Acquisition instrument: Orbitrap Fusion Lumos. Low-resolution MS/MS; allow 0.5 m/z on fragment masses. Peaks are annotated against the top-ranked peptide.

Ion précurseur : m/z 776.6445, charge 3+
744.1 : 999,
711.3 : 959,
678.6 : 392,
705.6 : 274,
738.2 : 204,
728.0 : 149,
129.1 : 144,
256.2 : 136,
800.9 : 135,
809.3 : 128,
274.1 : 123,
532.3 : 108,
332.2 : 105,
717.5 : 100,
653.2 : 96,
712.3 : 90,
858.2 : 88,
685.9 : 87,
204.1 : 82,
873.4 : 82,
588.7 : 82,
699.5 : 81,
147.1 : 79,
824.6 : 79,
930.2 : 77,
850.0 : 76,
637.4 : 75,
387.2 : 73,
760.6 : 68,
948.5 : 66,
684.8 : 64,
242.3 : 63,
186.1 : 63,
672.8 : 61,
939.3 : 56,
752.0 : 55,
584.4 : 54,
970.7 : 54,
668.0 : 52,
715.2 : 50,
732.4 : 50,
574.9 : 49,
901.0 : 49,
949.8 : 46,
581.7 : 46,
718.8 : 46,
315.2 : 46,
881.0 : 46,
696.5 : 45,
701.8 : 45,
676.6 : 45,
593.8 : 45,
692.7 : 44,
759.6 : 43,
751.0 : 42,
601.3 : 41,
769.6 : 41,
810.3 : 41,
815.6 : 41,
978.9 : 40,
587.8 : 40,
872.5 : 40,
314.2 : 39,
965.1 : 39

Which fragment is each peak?
204.1 [y2 +GK], 332.2 [y3 +Q], 532.3 [y5 +AE], 699.5 [y6 +S[Phospho]], 685.9 [y16^3], 274.1 [b3 +SSV], 387.2 [b4 +L], 728.0 [b18^3], 129.1 [y1-H2O], 186.1 [y2-H2O], 314.2 [y3-H2O], 315.2 [y3-NH3], 601.3 [y6-H3PO4], 809.3 [y7-H2O], 978.9 [y16-H3PO4^2], 653.2 [y16-H3PO4^3], 256.2 [b3-H2O], 584.4 [b6-H3PO4], 850.0 [b14-H3PO4^2], 858.2 [y14-H3PO4^2 or y8-H3PO4], 744.1 [precursor-H3PO4^3]

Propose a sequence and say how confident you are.
SSVLKS[Phospho]KEES[Phospho]HEQS[Phospho]AEQGK
Confidence in the match: 0.98

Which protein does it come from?
SPARC-like protein 1 (SPARCL1, Q14515), residues 71 to 89.